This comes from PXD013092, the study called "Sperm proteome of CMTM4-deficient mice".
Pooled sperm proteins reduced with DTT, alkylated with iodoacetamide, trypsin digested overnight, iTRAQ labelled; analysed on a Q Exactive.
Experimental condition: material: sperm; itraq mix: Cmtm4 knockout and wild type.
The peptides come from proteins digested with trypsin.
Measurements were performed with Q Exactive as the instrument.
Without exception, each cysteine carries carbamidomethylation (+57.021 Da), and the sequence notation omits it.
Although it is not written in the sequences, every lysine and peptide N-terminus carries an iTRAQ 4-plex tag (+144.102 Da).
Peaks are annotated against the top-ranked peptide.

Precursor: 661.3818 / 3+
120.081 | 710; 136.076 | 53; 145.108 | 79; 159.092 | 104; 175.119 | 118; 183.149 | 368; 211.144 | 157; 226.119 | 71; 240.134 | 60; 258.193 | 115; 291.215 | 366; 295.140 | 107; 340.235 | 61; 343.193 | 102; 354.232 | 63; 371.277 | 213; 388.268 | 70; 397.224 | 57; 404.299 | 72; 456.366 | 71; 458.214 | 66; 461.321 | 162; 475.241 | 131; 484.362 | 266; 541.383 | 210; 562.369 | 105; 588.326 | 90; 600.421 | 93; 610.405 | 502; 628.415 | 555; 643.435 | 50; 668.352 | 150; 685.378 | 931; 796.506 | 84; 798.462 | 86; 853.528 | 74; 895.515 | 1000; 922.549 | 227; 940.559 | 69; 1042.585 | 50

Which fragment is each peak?
175.119 [y_1 +R] | 475.241 [y_3 +WN] | 588.326 [y_4 +L] | 685.378 [y_5 +P] | 343.193 [y_5^2] | 798.462 [y_6 +I] | 895.515 [y_7 +P] | 1042.585 [y_8 +F] | 258.193 [b_1 +L] | 371.277 [b_2 +L] | 484.362 [b_3 +L] | 541.383 [b_4 +G] | 628.415 [b_5 +S] | 796.506 [b_7 +PA] | 853.528 [b_8 +G] | 940.559 [b_9 +S] | 458.214 [y_3-17] | 668.352 [y_5-17] | 610.405 [b_5-18] | 922.549 [b_9-18] | 456.366 [a_3] | 600.421 [a_5] | 183.149 [int PI-28] | 211.144 [int PI] | 226.119 [int PAG] | 397.224 [int PLW] | 120.081 [immonium F] | 159.092 [immonium W] | 145.108 [cleaved tag]

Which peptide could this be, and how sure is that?
LLLGSPAGSFPIPLWNR
Est. probability: 99%
Competing matches: none in contention

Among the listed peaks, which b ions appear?
b1, b2, b3, b4, b5, b7, b8 and b9.

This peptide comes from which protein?
Zonadhesin (Q99ND0), residues 473 to 489 (not unique: other genes encoding it, 1).

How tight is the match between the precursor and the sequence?
That is an error of -1.8 ppm, since the calculated m/z is 661.3830.